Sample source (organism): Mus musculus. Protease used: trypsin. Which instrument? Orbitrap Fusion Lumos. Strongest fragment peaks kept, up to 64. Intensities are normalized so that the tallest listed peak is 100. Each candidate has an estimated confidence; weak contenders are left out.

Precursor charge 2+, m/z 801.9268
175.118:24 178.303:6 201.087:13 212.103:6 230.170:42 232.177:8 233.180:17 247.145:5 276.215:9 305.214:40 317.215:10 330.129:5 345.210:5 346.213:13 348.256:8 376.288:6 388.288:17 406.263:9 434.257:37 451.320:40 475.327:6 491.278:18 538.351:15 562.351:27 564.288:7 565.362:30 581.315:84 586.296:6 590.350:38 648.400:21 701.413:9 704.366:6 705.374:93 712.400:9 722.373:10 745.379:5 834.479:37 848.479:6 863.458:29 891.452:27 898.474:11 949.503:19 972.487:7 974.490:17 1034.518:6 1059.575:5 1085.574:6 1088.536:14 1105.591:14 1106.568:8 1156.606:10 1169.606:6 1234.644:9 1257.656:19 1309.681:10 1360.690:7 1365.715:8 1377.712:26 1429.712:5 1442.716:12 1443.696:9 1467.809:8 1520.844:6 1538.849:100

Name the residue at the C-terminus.
Lysine [K].

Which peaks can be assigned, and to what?
451.320 = y1; 565.362 = y2; 712.400 = y3; 898.474 = y4; 434.257 = b1; 491.278 = b2; 590.350 = b3; 705.374 = b4; 891.452 = b5; 648.400 = y3-CH4SO; 834.479 = y4-CH4SO; 949.503 = y5-CH4SO; 1105.591 = y7-CH4SO; 974.490 = b6-CH4SO; 1088.536 = b7-CH4SO; 406.263 = a1; 562.351 = a3; 863.458 = a5; 305.214 = tag ion

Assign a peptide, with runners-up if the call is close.
1) [TMTpro]-EGVDWM[Oxidation]NK[TMTpro] (confidence 99%)

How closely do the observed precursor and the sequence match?
A theoretical m/z of 801.9257 puts the error at +1.4 ppm.